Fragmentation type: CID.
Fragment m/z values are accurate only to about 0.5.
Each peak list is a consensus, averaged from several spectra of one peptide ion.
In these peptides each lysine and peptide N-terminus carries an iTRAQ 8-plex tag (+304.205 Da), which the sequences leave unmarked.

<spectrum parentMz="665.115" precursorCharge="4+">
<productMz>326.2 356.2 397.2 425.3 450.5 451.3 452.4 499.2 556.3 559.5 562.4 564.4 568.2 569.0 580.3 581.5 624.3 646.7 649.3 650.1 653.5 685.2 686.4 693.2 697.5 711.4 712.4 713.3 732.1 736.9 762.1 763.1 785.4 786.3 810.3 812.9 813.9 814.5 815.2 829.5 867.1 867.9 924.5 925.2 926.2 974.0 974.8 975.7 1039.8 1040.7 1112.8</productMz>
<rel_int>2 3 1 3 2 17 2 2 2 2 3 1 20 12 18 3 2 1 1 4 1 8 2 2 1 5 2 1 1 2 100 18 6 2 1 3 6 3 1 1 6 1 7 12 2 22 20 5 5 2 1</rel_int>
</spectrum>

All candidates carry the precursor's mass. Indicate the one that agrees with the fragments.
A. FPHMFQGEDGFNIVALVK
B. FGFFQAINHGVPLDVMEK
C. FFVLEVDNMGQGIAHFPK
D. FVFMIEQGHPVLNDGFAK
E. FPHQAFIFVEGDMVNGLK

Candidate B, FGFFQAINHGVPLDVMEK.

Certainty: 99%
Ion assignments: y1 at 451.3 | y2 at 580.3 | y3 at 711.4 | y3^2 at 356.2 | y7^2 at 568.2 | b11^2 at 762.1 | b13^2 at 867.1 | b14^2 at 924.5 | b15^2 at 974.0 | b16^2 at 1039.8 | y2-18 at 562.4 | b4-18 at 785.4 | y2+i at 581.5 | y3+i at 712.4 | b4-18+i at 786.3